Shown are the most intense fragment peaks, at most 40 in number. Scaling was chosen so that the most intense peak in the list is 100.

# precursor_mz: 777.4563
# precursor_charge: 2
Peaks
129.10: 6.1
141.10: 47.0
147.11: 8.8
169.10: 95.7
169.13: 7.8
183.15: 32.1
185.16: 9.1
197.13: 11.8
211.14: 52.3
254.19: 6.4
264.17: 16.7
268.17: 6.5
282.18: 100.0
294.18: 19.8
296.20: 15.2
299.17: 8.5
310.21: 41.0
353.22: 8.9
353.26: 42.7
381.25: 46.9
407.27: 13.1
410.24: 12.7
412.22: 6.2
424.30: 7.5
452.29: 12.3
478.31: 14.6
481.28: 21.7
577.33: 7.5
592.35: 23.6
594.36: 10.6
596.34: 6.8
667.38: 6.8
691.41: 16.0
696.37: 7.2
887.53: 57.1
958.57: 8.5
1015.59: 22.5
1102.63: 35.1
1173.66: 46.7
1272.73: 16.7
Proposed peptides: {"APLVASGAPVVNALFK": 0.99}
Modified residues: none; Monoisotopic mass: 1552.8977 Da; Intensity explained: 95%; Precursor neutral mass: 1552.898 Da
Annotated peaks: 147.11 y1, 294.18 y2, 407.27 y3, 478.31 y4, 592.35 y5, 691.41 y6, 887.53 y8, 958.57 y9, 1015.59 y10, 1102.63 y11, 1173.66 y12, 1272.73 y13, 169.10 b2, 282.18 b3, 381.25 b4, 452.29 b5, 596.34 b7, 667.38 b8, 129.10 y1-18, 264.17 b3-18, 141.10 a2, 254.19 a3, 353.26 a4, 169.13 int. PV-28, 183.15 int. PL-28, 197.13 int. PV, 211.14 int. PL, 268.17 int. APV, 296.20 int. PVV, 299.17 int. NAL, 310.21 int. PLV, 410.24 int. PVVN, 481.28 int. PVVNA, 594.36 int. PVVNAL

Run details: The study's record names Spodoptera frugiperda and Trichoplusia ni. Sample details: strain: Sf21; material: cells; extract: tryptic peptides, high pH reversed-phase prefractionated; method: MaxQuant Andromeda peak list, HCD FTMS. The peptides come from proteins digested with trypsin. Fragments with a clear isotope pattern were recalculated as singly charged ions.